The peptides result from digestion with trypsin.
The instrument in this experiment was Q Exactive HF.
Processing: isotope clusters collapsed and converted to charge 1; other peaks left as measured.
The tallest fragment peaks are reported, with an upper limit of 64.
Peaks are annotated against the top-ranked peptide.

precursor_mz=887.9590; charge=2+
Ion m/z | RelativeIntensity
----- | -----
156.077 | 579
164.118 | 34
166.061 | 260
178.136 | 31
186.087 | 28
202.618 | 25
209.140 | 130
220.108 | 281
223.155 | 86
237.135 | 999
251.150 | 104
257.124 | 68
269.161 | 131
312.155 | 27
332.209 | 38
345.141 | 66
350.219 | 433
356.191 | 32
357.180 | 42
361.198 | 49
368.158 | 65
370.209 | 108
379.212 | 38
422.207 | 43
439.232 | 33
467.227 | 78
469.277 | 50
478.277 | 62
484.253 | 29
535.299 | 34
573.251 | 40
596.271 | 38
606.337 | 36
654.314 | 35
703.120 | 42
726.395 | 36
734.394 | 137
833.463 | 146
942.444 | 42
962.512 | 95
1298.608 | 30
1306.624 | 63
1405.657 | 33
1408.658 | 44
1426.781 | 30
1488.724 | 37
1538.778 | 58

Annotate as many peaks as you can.
y1+ +H 156.077 | y2+ +I 269.161 | y3+ +T 370.209 | y4+ +V 469.277 | y8+ 942.444 | y14+ 1538.778 | b2+ +VH 237.135 | b3+ +I 350.219 | b4+ +Q 478.277 | b5+ +G 535.299 | b6+ +A 606.337 | b7+ +Q 734.394 | b8+ +V 833.463 | b9+ +E 962.512 | y2-H2O+ 251.150 | y13-NH3+ 1408.658 | b3-H2O+ 332.209 | a2+ 209.140 | int(QG) 186.087 | int(QGA) 257.124 | int(ESQ) 345.141 | int(GAQV) 356.191 | int(QVE) 357.180 | int(HIQ) 379.212

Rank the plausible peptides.
VHIQGAQVESQEVTIH - high, 99%

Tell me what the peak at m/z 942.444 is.
The peak at m/z 942.444 is assigned to y8+, which represents the last 8 residues (ESQEVTIH), charge 1+.

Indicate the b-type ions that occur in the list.
b2, b3, b4, b5, b6, b7, b8 and b9.

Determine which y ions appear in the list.
y1, y2, y3, y4, y8 and y14.